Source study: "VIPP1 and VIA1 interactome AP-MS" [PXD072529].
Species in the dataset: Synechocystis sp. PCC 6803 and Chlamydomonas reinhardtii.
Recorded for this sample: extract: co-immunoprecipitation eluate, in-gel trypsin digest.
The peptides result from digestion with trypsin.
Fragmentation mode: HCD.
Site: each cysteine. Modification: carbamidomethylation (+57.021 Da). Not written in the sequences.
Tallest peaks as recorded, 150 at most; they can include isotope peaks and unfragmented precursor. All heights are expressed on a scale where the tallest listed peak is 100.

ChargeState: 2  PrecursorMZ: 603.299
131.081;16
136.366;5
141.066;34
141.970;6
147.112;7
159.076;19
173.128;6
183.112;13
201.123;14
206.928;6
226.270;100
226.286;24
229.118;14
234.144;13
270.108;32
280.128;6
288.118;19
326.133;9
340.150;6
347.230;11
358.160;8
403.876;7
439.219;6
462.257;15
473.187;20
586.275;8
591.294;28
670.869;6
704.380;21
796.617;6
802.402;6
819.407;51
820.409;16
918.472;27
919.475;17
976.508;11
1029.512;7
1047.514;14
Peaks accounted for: 147.11 -> y1 | 234.14 -> y2 | 347.23 -> y3 | 462.26 -> y4 | 591.29 -> y5 | 704.38 -> y6 | 819.41 -> y7 | 918.47 -> y8 | 1047.51 -> y9 | 159.08 -> b2 | 288.12 -> b3 | 1029.51 -> y9-H2O | 141.07 -> b2-H2O | 270.11 -> b3-H2O | 131.08 -> a2 | 173.13 -> int IS-CO | 183.11 -> int IS-H2O | 201.12 -> int IS | 229.12 -> int EV | 340.15 -> int DIE-H2O | 358.16 -> int DIE | 473.19 -> int DIED | 820.41 -> y7 isotope | 919.48 -> y8 isotope
Likeliest peptide: GTEVDIEDISK
Confidence: confident
Mods: none
Formula: C50H84N12O22
Monoisotopic mass: 1204.5823 Da
Explained intensity: 68%
Bond coverage: 9 of 10
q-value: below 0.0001
Taxon: Chlamydomonas reinhardtii
Precursor neutral mass: 1204.583 Da
Residues whose order the peaks leave open: G1-T2